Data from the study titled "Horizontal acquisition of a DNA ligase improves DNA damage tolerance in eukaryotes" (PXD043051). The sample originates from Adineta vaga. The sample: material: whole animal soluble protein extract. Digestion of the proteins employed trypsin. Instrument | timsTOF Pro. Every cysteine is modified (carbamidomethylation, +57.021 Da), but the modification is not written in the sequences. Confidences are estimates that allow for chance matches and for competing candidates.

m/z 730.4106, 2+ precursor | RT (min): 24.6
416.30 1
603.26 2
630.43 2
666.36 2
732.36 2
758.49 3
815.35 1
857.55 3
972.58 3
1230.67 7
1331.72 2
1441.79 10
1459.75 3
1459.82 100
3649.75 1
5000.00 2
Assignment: KTEEDVQTILKR (confidence 99%)
Formula: C62H110N18O22
Calculated mass: 1458.8042 Da
Mass error: +1.7 ppm
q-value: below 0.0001
Interpreted peaks:
416.30 1 <y3>
603.26 2 <b5>
630.43 2 <y5>
666.36 2 <y11++>
732.36 2 <none>
758.49 3 <y6>
815.35 1 <none>
857.55 3 <y7>
972.58 3 <y8>
1230.67 7 <y10>
1331.72 2 <y11>
1441.79 10 <none>
1459.75 3 <none>
1459.82 100 <precursor>
3649.75 1 <none>
5000.00 2 <none>